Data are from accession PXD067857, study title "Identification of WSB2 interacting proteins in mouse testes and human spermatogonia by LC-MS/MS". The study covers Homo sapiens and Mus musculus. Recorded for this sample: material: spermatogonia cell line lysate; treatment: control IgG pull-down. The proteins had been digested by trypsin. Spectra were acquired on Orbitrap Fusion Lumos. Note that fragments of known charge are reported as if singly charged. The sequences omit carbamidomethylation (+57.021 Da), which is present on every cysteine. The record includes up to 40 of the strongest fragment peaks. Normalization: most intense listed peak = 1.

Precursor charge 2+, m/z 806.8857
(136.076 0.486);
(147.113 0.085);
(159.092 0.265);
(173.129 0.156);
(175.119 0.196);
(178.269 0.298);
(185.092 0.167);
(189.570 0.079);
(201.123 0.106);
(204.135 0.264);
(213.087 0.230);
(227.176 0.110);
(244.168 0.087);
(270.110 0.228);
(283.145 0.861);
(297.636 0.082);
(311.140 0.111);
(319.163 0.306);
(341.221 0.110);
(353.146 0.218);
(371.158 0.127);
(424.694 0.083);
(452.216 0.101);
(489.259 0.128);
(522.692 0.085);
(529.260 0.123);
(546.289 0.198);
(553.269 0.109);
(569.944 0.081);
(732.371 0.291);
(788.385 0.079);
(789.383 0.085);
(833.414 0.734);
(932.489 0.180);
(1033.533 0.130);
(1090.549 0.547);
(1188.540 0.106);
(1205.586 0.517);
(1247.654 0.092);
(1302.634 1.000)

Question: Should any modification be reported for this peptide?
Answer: Modifications to report: none.

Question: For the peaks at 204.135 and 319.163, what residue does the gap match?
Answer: Delta = 115.028; match: aspartate (D) (residue mass 115.027).

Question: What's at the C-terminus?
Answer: K = lysine.

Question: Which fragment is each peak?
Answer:
y12: 1302.63
a2: 283.15
y7: 833.41
y10: 1090.55
y11: 1205.59
imm. Y: 136.08
y3: 319.16
y6: 732.37
imm. W: 159.09
y2: 204.14
internal PD: 213.09
internal PDG: 270.11
y5: 546.29
y8: 932.49
internal PD-28: 185.09
internal TV-28: 173.13
y9: 1033.53
internal PDGT: 371.16
y5-17: 529.26
b2: 311.14
internal TV: 201.12
y1: 147.11

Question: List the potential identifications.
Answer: YFPDGTVTWQVDGK
Posterior probability: 0.99

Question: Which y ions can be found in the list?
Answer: y1, y2, y3, y5, y6, y7, y8, y9, y10, y11 and y12.

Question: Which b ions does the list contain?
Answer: b2.